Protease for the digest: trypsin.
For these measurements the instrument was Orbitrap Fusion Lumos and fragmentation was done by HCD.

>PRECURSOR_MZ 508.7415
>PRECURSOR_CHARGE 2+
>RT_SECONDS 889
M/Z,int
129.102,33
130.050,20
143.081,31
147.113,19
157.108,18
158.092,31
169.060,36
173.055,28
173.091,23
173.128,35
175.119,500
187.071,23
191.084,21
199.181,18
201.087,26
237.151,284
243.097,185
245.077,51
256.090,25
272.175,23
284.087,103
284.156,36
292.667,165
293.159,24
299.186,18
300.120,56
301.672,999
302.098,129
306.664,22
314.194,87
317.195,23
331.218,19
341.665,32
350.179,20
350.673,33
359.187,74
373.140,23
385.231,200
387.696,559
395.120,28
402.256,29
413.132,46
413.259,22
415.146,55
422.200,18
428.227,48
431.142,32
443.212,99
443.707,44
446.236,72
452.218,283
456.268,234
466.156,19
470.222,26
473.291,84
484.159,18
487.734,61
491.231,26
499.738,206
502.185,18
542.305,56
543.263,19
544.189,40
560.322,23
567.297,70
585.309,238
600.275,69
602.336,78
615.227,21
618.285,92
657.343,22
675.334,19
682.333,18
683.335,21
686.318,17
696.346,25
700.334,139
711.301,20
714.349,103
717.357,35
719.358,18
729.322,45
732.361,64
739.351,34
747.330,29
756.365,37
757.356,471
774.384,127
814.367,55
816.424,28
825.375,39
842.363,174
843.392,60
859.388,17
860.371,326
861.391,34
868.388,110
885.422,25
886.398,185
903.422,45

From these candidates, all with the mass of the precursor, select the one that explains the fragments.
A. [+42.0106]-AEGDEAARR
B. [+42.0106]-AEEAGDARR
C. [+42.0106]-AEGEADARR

Select A ([+42.0106]-AEGDEAARR). The b and y ion matches total 19 for A, 10 for B and 13 for C.

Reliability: 0.99
Interpreted peaks: 175.119 y1, 331.218 y2, 402.256 y3, 473.291 y4, 237.151 y4^2+, 602.336 y5, 301.672 y5^2+, 717.357 y6, 359.187 y6^2+, 774.384 y7, 387.696 y7^2+, 903.422 y8, 452.218 y8^2+, 243.097 b2, 300.120 b3, 415.146 b4, 544.189 b5, 615.227 b6, 842.363 b8, 157.108 y1-H2O, 158.092 y1-NH3, 314.194 y2-NH3, 385.231 y3-NH3, 456.268 y4-NH3, 585.309 y5-NH3, 292.667 y5-H2O^2+, 293.159 y5-NH3^2+, 700.334 y6-NH3, 350.179 y6-H2O^2+, 350.673 y6-NH3^2+, 756.365 y7-H2O, 757.356 y7-NH3, 885.422 y8-H2O, 886.398 y8-NH3, 443.212 y8-H2O^2+, 443.707 y8-NH3^2+, 814.367 a8, 499.738 precursor-H2O^2+, 143.081 internal AA, 169.060 internal EG-H2O, 173.055 internal GD, 173.091 internal EA-CO, 187.071 internal EG, 201.087 internal EA, 245.077 internal DE, 284.087 internal EGD-H2O, 302.098 internal EGD, 428.227 internal EAAR, 431.142 internal EGDE